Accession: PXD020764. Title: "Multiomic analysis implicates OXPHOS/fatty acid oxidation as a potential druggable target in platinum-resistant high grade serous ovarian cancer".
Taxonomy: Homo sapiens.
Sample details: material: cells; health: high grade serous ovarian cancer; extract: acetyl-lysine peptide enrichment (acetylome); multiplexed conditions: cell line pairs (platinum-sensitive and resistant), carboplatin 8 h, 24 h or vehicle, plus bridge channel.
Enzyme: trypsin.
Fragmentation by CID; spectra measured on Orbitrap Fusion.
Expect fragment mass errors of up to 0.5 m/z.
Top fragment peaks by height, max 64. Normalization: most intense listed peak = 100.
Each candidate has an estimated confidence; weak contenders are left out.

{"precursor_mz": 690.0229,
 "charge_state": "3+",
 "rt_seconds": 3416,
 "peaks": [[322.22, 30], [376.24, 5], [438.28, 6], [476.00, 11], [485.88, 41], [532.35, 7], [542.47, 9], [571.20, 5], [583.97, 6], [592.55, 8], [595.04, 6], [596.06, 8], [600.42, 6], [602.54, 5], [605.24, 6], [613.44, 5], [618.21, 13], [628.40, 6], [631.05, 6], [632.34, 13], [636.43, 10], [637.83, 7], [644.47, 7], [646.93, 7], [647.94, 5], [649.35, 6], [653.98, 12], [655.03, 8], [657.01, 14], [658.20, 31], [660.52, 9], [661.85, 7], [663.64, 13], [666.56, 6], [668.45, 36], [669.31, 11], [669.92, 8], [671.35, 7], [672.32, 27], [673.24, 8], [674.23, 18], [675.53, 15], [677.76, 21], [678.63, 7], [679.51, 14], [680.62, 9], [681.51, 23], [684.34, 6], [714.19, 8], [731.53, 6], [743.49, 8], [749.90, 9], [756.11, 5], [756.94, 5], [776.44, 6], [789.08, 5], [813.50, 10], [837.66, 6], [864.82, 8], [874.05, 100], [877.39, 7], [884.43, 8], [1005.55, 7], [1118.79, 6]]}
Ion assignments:
m/z 322.22: y2
m/z 884.43: y8
m/z 542.47: b7^2
m/z 636.43: b9^2
m/z 874.05: b14^2
m/z 632.34: b15^3
m/z 668.45: b4-NH3
m/z 485.88: b6^2 or y13^3
m/z 669.31: b4-NH3 13C
Potential peptides:
1) (+229.16)-RDLAK(+42.01)DITSDTSGDFR, probability 0.80
Neutral mass: 2067.047 Da